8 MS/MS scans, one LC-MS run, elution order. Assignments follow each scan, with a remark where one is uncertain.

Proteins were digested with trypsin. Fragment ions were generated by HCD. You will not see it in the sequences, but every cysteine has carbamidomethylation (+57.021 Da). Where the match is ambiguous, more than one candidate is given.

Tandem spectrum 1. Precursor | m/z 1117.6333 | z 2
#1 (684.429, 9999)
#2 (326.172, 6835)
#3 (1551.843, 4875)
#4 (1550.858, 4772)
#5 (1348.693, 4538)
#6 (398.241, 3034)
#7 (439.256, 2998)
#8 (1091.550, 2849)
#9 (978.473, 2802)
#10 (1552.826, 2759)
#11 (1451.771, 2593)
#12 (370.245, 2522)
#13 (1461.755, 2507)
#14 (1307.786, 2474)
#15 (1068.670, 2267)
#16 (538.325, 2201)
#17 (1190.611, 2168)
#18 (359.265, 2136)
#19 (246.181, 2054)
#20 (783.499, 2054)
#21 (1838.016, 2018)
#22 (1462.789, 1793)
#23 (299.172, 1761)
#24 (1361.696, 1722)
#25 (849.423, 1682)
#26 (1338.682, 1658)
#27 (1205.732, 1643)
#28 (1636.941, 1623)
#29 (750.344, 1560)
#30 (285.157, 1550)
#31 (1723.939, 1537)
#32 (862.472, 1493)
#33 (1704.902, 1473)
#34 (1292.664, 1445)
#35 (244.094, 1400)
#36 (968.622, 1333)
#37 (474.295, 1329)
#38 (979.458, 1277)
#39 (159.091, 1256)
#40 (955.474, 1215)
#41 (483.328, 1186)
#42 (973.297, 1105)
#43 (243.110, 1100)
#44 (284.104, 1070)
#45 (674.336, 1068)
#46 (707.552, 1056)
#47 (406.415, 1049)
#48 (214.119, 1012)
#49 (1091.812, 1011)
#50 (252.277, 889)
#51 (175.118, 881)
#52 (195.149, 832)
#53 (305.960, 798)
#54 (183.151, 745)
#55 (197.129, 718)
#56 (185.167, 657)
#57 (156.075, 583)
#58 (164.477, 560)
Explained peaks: 246.181 y2 +VK, 359.265 y3 +L, 474.295 y4 +D, 684.429 y6 +PL, 783.499 y7 +V, 1068.670 y10 +TAI, 1205.732 y11 +H, 1636.941 y15, 1723.939 y16 +S, 862.472 y16++, 299.172 b4, 398.241 b5 +V, 1338.682 b14, 1451.771 b15 +I, 1550.858 b16 +V, 370.245 a5, 214.119 GGV internal, 326.172 PLD internal, 439.256 PLDL internal, 538.325 PLDLV internal
Ranking: {"ALGGVLSCGITHTAIVPLDLVK": "firm, 99%"}
Cleavage: one end was not made by the enzyme

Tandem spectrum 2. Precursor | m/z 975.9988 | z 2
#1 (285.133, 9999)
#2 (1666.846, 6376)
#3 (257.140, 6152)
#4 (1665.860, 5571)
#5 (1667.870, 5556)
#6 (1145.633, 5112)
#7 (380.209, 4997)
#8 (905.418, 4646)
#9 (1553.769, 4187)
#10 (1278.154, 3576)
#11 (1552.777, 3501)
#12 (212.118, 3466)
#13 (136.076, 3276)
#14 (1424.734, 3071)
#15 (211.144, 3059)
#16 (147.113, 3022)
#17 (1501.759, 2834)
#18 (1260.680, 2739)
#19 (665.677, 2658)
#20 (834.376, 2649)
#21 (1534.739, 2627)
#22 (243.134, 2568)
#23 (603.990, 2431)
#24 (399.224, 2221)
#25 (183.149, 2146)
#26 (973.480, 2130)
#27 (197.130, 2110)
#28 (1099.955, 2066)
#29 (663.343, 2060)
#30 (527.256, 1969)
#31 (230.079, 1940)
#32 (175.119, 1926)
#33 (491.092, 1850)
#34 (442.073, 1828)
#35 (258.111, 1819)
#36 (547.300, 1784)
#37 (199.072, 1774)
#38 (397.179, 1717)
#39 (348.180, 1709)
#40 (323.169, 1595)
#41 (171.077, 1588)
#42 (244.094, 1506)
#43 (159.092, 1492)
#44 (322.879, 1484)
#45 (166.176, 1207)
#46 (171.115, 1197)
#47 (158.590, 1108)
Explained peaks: 175.119 y1 +R, 1145.633 y10, 1260.680 y11 +D, 1552.777 y13 +EY, 1665.860 y14 +L, 285.133 b2 +HF, 527.256 b4 +LE, 1534.739 y13-H2O, 380.209 b3-H2O, 257.140 a2, 136.076 imm. Y, 1553.769 y13 isotope
Ranking: {"HFLEYDGIELLIATCR at M+1": "good, 90%"}

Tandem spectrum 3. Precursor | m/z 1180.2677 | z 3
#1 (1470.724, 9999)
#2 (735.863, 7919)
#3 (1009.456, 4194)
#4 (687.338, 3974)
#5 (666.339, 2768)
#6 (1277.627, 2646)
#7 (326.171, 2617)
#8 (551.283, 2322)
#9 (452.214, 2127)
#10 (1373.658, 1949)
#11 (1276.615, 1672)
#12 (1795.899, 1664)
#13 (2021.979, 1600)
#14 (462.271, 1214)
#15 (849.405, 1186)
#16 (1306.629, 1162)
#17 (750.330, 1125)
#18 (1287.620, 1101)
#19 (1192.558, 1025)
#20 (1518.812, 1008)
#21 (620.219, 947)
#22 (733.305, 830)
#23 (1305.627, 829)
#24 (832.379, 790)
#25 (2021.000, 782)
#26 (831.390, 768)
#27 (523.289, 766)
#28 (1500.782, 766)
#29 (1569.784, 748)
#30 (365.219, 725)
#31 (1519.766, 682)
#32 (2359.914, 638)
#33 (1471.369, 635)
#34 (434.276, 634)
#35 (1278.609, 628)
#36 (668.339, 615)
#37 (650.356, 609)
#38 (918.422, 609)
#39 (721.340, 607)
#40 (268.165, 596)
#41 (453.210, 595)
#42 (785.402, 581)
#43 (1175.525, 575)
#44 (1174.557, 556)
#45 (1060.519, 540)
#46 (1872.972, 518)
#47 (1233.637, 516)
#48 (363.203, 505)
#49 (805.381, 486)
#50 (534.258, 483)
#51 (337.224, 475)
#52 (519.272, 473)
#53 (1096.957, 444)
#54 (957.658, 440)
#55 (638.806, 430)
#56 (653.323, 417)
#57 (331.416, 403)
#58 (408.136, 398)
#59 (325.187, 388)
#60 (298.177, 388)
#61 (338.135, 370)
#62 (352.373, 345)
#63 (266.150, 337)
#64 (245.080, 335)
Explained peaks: 666.339 y5, 1009.456 y8 +PMD, 1276.615 y11 +PAV, 638.806 y11++, 1373.658 y12 +P, 687.338 y12++, 1470.724 y13 +P, 735.863 y13++, 1569.784 y14 +V, 785.402 y14++, 1795.899 y16 +PE, 2021.000 y18 +PQ, 1060.519 y19++ +V, 750.330 b6, 849.405 b7 +V, 1192.558 b10 +SQQ, 1305.627 b11 +I, 620.219 b5-NH3, 733.305 b6-NH3, 831.390 b7-H2O, 832.379 b7-NH3, 918.422 b8-H2O, 1174.557 b10-H2O, 1175.525 b10-NH3, 1287.620 b11-H2O, 1500.782 b13-NH3, 266.150 PPA internal, 268.165 PAV internal, 325.187 VPQ internal, 326.171 PEV internal, 363.203 PPPA internal, 365.219 PPAV internal, 452.214 PQPE internal, 462.271 PPPAV internal, 551.283 PQPEV internal, 1277.627 y11 isotope, 1306.629 b11 isotope
Ranking: {"QTYDELVSQQIIVPQPEVPPPAVPMDYAWAR at M+1": "good, 90%"}

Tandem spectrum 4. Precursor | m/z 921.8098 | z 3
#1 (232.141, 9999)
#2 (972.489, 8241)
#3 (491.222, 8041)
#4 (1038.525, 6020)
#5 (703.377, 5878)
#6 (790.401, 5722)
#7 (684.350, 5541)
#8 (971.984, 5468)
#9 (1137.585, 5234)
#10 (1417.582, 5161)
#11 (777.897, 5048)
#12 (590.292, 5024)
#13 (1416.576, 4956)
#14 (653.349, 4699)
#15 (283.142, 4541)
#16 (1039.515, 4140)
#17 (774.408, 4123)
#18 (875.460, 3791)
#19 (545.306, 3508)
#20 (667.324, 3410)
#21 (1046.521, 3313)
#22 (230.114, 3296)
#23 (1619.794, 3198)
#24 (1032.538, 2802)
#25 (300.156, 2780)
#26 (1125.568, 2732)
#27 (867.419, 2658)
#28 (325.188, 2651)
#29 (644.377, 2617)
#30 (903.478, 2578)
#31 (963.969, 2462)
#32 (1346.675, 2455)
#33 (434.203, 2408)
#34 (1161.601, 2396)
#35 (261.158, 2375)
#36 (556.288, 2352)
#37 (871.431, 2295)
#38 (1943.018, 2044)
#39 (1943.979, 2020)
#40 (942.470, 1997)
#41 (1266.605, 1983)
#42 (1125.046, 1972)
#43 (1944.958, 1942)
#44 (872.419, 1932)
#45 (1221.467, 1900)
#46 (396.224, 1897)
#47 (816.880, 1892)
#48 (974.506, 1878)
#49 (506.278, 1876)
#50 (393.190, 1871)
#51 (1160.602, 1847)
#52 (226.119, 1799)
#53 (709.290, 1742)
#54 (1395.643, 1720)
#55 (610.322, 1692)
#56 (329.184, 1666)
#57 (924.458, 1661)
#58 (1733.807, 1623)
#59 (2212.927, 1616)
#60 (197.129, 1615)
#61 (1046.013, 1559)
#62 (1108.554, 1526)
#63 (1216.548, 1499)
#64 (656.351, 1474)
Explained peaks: 393.190 y3 +MSR, 506.278 y4 +L, 653.349 y5 +F, 790.401 y6 +H, 903.478 y7 +L, 1160.602 y9 +EQ, 1346.675 y10 +W, 1733.807 y15, 867.419 y15++, 1943.979 y17 +PL, 972.489 y17++, 1046.013 y18++ +F, 1125.046 y20++ +SA, 963.969 y17-NH3++, 396.224 b4-H2O, 1046.521 b20-NH3++, 329.184 TQV internal, 1161.601 y9 isotope
Ranking: {"IATQVSAFPLN(+0.98)GGSAWEQLHFLMSR at M+2": "good, 85%"}

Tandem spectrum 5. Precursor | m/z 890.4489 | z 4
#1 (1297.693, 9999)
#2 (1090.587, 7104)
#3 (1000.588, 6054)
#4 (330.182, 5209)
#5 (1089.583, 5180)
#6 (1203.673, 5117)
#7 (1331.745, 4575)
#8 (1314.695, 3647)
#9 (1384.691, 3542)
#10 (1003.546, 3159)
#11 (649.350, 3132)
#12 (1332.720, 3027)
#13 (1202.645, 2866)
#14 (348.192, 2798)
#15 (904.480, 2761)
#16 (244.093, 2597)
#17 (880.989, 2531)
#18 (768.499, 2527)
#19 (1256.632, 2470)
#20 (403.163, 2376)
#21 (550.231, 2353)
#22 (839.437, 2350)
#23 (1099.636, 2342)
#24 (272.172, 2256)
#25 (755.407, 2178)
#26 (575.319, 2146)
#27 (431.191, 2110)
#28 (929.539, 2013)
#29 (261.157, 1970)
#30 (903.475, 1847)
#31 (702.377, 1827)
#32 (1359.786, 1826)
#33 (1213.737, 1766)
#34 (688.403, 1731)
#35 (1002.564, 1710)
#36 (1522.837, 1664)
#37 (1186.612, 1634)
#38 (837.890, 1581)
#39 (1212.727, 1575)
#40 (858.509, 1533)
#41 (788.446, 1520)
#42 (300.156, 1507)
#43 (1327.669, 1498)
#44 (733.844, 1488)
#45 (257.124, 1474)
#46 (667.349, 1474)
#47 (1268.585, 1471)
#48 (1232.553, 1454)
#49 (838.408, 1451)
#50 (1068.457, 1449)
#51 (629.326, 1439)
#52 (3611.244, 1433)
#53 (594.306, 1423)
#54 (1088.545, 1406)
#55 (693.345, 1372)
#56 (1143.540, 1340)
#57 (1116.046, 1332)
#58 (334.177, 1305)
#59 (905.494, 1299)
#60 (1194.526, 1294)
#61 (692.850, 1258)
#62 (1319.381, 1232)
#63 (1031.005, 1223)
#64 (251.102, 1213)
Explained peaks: 261.157 y2 +NK, 702.377 y6, 839.437 y7 +H, 1297.693 y11, 649.350 y11++, 1031.005 y17++, 755.407 b6, 1256.632 b11, 1327.669 b12 +A, 1384.691 b13 +G, 692.850 b13++, 300.156 GIE internal, 431.191 PFAD internal
Ranking: {"ELDQLRPFADAAGIEDYENIPTFIHAIQENK at M+1": "good, 90%"}

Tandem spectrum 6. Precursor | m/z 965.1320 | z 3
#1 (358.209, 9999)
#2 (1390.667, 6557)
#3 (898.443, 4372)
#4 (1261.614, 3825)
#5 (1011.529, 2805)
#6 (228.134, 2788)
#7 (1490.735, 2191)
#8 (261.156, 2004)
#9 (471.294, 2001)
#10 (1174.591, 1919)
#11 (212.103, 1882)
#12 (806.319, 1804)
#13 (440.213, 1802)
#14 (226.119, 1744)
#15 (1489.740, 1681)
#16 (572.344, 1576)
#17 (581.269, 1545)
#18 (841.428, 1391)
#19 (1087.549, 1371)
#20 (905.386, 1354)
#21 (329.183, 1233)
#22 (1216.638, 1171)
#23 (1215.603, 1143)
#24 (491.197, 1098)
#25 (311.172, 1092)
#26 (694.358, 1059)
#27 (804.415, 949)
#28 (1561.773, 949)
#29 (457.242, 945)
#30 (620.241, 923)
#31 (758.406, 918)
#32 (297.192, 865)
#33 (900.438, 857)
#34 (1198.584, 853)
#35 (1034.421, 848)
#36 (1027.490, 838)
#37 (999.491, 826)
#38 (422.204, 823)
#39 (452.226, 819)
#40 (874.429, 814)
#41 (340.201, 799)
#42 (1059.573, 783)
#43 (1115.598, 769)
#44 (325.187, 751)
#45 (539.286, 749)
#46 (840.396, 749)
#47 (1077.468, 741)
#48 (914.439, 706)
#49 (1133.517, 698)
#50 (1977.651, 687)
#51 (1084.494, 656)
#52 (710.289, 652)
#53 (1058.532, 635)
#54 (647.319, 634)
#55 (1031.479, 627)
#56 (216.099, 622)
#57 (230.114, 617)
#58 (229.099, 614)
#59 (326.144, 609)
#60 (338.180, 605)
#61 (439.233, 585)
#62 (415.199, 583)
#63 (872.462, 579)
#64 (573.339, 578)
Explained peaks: 261.156 y2 +NK, 358.209 y3 +P, 471.294 y4 +L, 572.344 y5 +T, 872.462 y7 +NW, 1087.549 y9 +SQ, 1215.603 y10 +Q, 228.134 b2 +LN, 329.183 b3 +T, 457.242 b4 +Q, 340.201 y3-H2O, 1198.584 y10-NH3, 311.172 b3-H2O, 439.233 b4-H2O, 440.213 b4-NH3, 325.187 LPN internal, 415.199 EWV internal, 491.197 PMFD internal, 620.241 PMFDE internal, 806.319 PMFDEW internal
Ranking: {"LNTQPMFDEWVESVQSQNWTLPNK at M+2": "good, 90%"}

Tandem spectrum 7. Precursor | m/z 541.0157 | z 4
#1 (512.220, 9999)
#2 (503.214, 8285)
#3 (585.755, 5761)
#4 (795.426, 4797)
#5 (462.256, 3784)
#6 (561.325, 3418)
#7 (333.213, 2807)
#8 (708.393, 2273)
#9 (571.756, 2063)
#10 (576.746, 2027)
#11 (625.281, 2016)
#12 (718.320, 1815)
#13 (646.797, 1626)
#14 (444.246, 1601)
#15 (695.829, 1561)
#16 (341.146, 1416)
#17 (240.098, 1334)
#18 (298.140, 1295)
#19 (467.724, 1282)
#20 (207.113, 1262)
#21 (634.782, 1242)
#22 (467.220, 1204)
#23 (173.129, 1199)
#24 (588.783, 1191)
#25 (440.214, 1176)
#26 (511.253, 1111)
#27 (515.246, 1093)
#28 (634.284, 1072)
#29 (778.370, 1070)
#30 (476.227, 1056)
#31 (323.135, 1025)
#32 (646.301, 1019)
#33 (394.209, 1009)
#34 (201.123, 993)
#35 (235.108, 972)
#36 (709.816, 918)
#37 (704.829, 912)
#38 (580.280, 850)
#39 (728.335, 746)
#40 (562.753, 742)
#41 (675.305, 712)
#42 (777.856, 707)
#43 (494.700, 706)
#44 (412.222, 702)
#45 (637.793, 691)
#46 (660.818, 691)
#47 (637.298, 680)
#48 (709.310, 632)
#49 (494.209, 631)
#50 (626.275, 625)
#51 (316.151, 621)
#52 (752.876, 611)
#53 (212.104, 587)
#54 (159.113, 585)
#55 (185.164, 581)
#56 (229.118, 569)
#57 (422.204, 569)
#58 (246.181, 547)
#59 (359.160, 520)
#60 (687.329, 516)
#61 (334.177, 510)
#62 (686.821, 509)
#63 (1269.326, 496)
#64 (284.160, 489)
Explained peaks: -
Ranking: no confident match

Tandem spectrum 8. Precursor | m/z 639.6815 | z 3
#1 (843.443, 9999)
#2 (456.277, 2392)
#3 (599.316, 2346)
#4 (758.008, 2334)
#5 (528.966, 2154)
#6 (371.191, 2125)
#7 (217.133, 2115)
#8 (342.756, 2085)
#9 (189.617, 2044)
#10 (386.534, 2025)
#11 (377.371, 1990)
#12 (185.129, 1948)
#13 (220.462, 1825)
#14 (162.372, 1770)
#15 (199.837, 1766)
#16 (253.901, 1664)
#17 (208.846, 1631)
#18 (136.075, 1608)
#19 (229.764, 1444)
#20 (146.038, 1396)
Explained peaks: 599.316 y5, 843.443 y7 +PF, 185.129 b2 +LA, 371.191 b4 +EG
Ranking: {"LAEGIISEIFPFTGFFK at M+1": "good, 90%"}